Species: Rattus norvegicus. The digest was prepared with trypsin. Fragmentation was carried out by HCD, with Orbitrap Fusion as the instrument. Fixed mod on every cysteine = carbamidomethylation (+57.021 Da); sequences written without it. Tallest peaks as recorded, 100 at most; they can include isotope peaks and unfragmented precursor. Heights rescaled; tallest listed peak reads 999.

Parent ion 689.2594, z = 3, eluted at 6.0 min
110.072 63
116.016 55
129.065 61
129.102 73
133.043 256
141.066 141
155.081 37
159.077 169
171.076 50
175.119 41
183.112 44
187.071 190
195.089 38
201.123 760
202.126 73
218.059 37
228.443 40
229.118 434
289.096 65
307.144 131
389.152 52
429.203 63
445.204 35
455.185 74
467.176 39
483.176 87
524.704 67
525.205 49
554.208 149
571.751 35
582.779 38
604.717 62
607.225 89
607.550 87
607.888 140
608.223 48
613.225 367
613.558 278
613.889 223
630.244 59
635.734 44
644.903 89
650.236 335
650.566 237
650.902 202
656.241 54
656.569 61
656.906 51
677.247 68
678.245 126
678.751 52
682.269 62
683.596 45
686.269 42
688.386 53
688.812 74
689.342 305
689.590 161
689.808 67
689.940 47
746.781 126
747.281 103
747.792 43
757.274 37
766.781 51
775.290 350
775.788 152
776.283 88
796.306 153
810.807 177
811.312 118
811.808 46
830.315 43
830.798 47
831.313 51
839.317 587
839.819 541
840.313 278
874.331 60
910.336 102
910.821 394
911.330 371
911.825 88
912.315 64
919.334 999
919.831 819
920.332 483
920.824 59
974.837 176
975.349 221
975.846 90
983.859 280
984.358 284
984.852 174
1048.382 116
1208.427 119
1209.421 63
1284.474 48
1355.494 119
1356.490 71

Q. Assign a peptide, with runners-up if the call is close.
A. VECGAGHFCHDNQSCCK
Confidence in the match: 0.99

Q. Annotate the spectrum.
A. 307.144: y2 | 467.176: y3 | 554.208: y4 | 682.269: y5 | 796.306: y6 | 1048.382: y8 | 524.704: y8(2+) | 1208.427: y9 | 604.717: y9(2+) | 1355.494: y10 | 678.245: y10(2+) | 746.781: y11(2+) | 775.290: y12(2+) | 810.807: y13(2+) | 839.317: y14(2+) | 919.334: y15(2+) | 613.225: y15(3+) | 983.859: y16(2+) | 656.241: y16(3+) | 229.118: b2 | 389.152: b3 | 635.734: b11(2+) | 129.102: y1-H2O | 766.781: y12-NH3(2+) | 830.315: y14-H2O(2+) | 830.798: y14-NH3(2+) | 910.336: y15-H2O(2+) | 910.821: y15-NH3(2+) | 201.123: a2 | 683.596: parent-NH3(3+) | 129.065: internal GA | 195.089: internal GH | 218.059: internal CG | 289.096: internal CGA | 110.072: immonium H | 133.043: immonium C(cam) | 202.126: a2 iso1 | 525.205: y8(2+) iso1 | 613.558: y15(3+) iso1 | 613.889: y15(3+) iso2 | 678.751: y10(2+) iso1 | 747.281: y11(2+) iso1 | 775.788: y12(2+) iso1 | 776.283: y12(2+) iso2 | 811.312: y13(2+) iso1 | 811.808: y13(2+) iso2 | 839.819: y14(2+) iso1 | 840.313: y14(2+) iso2 | 911.330: y15-NH3(2+) iso1 | 911.825: y15-NH3(2+) iso2 | 919.831: y15(2+) iso1 | 920.332: y15(2+) iso2 | 984.358: y16(2+) iso1 | 984.852: y16(2+) iso2 | 1209.421: y9 iso1 | 1356.490: y10 iso1